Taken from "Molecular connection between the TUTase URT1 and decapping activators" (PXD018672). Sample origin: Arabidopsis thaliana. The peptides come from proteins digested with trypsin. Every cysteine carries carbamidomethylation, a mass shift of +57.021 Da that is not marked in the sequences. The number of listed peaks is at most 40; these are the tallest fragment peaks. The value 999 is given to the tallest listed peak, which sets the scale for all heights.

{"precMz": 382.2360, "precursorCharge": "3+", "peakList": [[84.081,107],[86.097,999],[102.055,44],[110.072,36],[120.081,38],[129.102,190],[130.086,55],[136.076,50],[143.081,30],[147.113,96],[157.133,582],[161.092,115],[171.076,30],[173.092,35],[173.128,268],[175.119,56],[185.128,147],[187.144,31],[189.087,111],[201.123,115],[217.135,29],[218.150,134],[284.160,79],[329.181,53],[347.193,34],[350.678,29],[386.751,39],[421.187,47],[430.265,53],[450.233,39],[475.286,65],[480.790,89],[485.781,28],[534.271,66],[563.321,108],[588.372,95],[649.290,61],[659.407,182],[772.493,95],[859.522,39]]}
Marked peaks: 86.097 [immonium L/I], 157.133 [a2], 129.102 [y1-H2O], 659.407 [y6], 185.128 [b2], 218.150 [y2], 161.092 [int(TS-CO)], 201.123 [y2-NH3], 189.087 [int(TS)], 84.081 [immonium K-NH3], 147.113 [y1], 772.493 [y7], 588.372 [y5], 480.790 [y9++], 475.286 [y4], 130.086 [y1-NH3], 430.265 [y8++], 329.181 [y3-H2O], 102.055 [immonium E], 859.522 [y8], 386.751 [y7++], 347.193 [y3], 171.076 [int(TS-H2O)]
Proposed sequence: ALTSLALKEAK
How sure: 0.99
Calculated monoisotopic mass: 1143.6863 Da
Error: -0.1 ppm
Intensity explained: 77%
Bond coverage: 9 of 10